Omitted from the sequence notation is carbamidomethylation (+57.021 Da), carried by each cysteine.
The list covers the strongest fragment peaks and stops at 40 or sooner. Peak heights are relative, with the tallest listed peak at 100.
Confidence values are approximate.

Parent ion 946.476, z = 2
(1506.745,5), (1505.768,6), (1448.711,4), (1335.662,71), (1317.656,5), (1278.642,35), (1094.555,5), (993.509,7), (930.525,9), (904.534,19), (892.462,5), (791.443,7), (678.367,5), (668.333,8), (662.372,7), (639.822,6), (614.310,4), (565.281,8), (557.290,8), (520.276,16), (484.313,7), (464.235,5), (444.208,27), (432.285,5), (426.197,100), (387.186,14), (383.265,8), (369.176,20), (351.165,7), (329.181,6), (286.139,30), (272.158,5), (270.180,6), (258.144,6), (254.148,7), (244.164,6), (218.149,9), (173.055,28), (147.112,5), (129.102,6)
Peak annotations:
- y1, 147.11
- y2, 218.15
- y4, 432.29
- y6, 662.37
- y8, 892.46
- y9, 993.51
- y10, 1094.56
- y12, 1278.64
- y12(2+), 639.82
- y13, 1335.66
- y13(2+), 668.33
- y15, 1505.77
- b1, 173.06
- b2, 286.14
- b3, 387.19
- b4, 444.21
- b5, 557.29
- b6, 614.31
- y1-18, 129.10
- y13-18, 1317.66
- b3-18, 369.18
- b4-18, 426.20
- a2, 258.14
- int ITG-18, 254.15
- int ITG, 272.16
- int TGIG, 329.18
Peptide call: (carb)-EITGIGPSTTTETETIAK, confident
Modified residues: carbamylation on the N-terminus
Calculated monoisotopic mass: 1890.9422 Da
Intensity explained: 79%
Bond coverage: 13 of 17
Neutral mass: 1890.937 Da

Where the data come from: Sample: Homo sapiens. Experimental condition: material: cell line; strain: PEO4. The peptides result from digestion with trypsin. For these spectra the fragmentation method was HCD.